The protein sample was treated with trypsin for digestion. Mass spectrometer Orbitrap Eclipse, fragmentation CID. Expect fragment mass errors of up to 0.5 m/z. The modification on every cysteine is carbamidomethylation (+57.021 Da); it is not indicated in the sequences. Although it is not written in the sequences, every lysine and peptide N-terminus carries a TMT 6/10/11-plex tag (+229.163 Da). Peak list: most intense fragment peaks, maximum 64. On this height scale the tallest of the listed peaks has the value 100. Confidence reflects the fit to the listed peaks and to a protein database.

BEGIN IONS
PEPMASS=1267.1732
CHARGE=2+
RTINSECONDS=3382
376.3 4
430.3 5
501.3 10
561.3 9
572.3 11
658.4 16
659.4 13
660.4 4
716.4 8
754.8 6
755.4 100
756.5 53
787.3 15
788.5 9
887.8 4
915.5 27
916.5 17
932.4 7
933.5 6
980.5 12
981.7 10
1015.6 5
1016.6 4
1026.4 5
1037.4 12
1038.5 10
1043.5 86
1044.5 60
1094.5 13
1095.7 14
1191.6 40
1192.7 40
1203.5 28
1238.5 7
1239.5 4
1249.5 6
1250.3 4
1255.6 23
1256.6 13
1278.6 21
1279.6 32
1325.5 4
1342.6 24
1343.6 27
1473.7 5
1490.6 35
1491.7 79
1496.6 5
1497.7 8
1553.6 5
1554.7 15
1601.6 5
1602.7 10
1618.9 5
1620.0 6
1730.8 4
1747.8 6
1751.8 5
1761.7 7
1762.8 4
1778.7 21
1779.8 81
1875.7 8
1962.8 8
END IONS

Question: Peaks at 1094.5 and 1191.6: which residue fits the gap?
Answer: Peak-to-peak difference 97.1; matches proline (P), residue mass 97.1.

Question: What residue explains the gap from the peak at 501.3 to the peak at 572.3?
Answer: They sit 71.0 apart, and that matches alanine (A) (residue mass 71.0).

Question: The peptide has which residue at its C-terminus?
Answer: Lysine, K.

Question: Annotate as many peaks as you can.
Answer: 376.3 -> y1 +K, 561.3 -> y3 +GQ, 658.4 -> y4 +P, 755.4 -> y5 +P, 980.5 -> y7 +PQ, 1037.4 -> y8 +G, 1094.5 -> y9 +G, 1191.6 -> y10 +P, 1278.6 -> y11 +S, 1490.6 -> y13 +PD, 1618.9 -> y14 +Q, 430.3 -> b2 +SL, 501.3 -> b3 +A, 572.3 -> b4 +A, 716.4 -> b6 +SG, 787.3 -> b7 +A, 915.5 -> b8 +Q, 1043.5 -> b9 +Q, 1255.6 -> b11 +PD, 1342.6 -> b12 +S, 1496.6 -> b14 +PG, 1553.6 -> b15 +G, 1778.7 -> b17 +PQ, 1875.7 -> b18 +P, 1473.7 -> y13-NH3, 1601.6 -> y14-NH3, 1026.4 -> b9-NH3, 1238.5 -> b11-NH3, 1325.5 -> b12-NH3, 1761.7 -> b17-NH3, 1015.6 -> a9, 756.5 -> y5 13C, 788.5 -> b7 13C, 916.5 -> b8 13C, 1038.5 -> y8 13C, 1044.5 -> b9 13C, 1239.5 -> b11-NH3 13C, 1256.6 -> b11 13C, 1762.8 -> b17-NH3 13C

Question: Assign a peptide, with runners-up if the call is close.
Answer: SLAASGAQQPDSPGGPQPPGQK (confidence 99%)

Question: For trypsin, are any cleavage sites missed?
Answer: None were missed.

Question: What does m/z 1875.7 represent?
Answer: The peak at m/z 1875.7 is b18: the first 18 residues (SLAASGAQQPDSPGGPQP), charge 1+.